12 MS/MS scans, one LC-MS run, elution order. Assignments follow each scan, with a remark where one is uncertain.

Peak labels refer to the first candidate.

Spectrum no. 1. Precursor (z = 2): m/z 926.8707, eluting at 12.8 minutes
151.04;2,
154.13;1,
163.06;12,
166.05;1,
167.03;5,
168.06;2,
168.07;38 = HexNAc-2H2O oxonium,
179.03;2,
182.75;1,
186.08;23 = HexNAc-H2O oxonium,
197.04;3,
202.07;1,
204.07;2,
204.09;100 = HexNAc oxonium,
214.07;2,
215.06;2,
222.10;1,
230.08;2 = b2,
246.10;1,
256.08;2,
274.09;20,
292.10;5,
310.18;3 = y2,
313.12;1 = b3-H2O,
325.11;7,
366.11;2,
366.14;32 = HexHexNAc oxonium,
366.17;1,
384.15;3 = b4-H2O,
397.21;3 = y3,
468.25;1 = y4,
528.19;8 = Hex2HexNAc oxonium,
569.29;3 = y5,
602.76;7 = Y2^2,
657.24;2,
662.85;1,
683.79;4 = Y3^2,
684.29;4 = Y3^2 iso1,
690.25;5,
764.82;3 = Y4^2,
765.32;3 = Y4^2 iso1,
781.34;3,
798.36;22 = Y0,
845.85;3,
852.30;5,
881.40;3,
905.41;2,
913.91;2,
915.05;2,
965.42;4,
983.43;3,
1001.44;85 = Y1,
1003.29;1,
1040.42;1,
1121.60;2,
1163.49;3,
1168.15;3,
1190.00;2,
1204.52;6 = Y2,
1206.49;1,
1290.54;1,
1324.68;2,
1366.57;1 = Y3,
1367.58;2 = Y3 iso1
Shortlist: {"NDTASYK carrying about 1054 Da of N-glycan of unsettled composition": "high, 90%"}

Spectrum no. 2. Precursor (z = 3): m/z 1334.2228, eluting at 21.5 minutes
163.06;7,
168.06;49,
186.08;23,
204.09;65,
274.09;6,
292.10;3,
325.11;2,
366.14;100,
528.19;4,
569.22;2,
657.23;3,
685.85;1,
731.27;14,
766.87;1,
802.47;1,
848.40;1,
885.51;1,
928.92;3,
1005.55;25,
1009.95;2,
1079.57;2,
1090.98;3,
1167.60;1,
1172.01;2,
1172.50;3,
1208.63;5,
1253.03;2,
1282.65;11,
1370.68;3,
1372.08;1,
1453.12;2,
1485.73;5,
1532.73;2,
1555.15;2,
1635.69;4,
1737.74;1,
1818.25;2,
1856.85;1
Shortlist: none found

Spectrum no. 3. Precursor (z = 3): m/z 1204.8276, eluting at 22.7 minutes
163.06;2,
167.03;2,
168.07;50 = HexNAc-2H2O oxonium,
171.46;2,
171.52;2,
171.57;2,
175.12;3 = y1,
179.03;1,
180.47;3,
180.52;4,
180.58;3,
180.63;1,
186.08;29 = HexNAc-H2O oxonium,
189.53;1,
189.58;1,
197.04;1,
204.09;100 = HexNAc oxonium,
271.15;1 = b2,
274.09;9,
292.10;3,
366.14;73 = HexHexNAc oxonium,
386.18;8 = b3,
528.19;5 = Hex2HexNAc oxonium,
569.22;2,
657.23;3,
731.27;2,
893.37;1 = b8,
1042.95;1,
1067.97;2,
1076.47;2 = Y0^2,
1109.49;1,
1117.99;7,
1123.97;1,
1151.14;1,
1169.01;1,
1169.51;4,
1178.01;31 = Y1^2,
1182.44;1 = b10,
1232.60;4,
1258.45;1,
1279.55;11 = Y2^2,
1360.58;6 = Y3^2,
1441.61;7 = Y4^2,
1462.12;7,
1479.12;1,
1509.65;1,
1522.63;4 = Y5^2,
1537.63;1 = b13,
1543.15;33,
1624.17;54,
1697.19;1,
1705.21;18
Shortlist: {"RNDAGSYEC(cam)EIQNPASANR with an N-glycan of about 1461 Da, composition not settled": "high, 90%"}

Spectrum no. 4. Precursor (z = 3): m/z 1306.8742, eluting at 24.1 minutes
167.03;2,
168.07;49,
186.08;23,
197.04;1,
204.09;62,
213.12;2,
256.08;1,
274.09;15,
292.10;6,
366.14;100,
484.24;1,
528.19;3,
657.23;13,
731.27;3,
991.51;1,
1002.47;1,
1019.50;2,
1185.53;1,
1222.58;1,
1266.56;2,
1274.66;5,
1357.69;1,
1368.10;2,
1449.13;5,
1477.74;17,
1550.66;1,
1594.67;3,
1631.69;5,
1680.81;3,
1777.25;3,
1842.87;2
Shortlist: no peptide assigned

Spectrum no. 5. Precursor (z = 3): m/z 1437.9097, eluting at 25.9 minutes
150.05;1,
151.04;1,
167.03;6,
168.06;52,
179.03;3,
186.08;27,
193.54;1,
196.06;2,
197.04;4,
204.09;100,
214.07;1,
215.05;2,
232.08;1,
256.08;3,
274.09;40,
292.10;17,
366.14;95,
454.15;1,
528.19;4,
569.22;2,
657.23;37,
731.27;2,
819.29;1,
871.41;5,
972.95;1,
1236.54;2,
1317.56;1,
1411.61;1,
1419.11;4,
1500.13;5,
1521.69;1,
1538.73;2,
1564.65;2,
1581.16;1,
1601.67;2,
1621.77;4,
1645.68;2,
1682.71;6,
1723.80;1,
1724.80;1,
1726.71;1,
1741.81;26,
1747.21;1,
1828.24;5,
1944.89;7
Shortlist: unknown

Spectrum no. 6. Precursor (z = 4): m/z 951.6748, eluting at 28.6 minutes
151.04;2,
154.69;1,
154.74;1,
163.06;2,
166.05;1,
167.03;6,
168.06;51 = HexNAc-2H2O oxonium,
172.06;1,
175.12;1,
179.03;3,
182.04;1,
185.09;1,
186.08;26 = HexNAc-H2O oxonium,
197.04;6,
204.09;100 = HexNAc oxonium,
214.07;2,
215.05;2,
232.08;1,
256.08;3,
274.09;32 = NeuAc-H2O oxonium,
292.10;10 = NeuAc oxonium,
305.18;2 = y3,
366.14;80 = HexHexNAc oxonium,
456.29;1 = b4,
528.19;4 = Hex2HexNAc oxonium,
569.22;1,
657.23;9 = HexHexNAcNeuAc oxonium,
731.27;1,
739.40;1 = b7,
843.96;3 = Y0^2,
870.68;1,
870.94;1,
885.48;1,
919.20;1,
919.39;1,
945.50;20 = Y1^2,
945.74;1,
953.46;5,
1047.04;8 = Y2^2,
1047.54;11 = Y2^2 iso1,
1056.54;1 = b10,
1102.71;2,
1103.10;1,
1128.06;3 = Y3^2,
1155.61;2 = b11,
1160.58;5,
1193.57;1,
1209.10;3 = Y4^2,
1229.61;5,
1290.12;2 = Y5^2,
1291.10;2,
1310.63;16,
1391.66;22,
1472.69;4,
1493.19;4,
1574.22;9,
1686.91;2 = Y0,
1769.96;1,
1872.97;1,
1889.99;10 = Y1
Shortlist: {"VTVRPGESVMVN(HexNAc5Hex5NeuAc1)ISAK": "high, 90%"}
Elemental formula: C153H259N27O81S
Backbone bonds with an ion: 5 of 15
Order not shown by the fragments: V1-R4, P5-E7, S8-M10, N12-I13, S14-K16

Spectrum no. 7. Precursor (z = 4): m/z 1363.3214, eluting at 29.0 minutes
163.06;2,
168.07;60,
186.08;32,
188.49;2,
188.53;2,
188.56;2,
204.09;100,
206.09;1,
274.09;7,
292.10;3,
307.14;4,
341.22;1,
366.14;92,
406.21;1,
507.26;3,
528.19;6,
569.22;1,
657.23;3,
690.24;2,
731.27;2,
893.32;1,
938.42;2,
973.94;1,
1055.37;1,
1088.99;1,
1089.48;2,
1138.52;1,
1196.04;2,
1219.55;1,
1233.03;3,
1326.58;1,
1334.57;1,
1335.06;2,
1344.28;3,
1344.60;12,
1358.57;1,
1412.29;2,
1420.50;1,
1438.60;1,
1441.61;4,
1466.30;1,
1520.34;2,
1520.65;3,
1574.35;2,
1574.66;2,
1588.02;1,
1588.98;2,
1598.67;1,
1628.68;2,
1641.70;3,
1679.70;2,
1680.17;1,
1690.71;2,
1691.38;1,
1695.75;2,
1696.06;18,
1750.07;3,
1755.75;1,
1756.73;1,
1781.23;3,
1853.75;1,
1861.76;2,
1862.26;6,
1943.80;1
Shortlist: unknown

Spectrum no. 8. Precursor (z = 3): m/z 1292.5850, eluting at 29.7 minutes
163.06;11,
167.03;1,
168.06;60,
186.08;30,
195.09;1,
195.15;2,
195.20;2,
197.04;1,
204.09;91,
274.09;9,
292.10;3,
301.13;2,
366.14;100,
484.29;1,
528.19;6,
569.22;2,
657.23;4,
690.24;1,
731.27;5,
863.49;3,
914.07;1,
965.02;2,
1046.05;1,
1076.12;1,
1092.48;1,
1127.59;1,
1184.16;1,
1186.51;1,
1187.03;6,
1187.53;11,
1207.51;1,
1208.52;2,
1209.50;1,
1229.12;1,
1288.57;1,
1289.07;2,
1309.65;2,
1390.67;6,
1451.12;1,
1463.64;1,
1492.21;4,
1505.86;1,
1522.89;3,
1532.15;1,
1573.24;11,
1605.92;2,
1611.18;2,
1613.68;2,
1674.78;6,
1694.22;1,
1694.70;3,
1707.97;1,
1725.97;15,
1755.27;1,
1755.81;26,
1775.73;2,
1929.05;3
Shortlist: no peptide assigned

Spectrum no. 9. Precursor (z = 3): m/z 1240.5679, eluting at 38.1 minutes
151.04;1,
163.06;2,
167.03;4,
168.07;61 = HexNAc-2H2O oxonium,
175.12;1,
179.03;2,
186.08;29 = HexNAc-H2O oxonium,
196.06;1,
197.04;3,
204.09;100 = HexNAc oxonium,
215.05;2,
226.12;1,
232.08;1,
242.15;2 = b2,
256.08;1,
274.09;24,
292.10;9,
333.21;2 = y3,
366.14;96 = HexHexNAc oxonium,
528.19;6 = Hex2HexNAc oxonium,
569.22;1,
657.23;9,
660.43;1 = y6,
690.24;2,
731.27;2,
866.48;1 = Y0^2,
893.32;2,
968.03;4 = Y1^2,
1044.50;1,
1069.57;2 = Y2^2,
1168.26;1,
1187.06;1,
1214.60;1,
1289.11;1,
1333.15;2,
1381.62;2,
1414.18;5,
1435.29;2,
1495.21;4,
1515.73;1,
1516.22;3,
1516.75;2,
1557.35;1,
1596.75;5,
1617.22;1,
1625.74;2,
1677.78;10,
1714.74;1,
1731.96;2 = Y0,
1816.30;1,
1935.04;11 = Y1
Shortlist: {"LQLSNGNMTLTLLSVK with an N-glycan of about 1988 Da, composition not settled": "high, 90%"}

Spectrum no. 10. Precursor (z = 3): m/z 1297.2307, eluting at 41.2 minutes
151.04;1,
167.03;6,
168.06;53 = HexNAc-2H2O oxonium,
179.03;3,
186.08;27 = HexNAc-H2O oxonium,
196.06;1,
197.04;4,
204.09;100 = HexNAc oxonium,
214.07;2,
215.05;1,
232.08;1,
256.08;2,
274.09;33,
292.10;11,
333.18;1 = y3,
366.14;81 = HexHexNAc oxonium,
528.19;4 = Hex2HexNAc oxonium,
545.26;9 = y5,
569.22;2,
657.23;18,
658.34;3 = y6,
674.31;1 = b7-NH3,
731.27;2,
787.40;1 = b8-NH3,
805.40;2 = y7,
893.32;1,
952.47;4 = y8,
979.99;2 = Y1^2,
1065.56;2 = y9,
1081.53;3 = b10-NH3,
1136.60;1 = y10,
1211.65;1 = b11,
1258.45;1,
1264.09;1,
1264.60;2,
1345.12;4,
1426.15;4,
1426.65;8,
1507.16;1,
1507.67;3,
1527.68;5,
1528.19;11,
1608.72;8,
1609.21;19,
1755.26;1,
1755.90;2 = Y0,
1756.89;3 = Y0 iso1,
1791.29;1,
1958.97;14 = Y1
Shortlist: {"YLGNATAIFFLPDEGK carrying about 2134 Da of N-glycan of unsettled composition": "high, 90%"}

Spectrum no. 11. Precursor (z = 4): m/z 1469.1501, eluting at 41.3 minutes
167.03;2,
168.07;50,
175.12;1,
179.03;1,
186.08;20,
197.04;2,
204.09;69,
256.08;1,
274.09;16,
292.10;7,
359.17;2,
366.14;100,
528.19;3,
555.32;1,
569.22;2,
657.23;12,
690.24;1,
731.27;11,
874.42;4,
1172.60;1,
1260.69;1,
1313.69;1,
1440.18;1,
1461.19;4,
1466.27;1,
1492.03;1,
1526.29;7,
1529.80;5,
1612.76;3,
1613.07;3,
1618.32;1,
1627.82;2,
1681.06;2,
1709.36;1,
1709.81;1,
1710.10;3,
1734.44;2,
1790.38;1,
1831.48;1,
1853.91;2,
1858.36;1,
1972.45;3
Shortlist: no peptide assigned

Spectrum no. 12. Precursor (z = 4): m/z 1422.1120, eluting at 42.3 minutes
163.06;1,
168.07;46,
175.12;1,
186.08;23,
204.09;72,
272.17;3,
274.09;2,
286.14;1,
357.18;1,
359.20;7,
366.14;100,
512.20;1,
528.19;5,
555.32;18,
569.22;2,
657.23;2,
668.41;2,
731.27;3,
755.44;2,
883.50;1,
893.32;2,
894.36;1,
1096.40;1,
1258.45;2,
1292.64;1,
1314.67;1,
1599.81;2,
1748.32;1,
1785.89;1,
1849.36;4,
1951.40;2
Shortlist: unassigned

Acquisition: Proteins were subjected to digestion with trypsin. Fragmentation: HCD.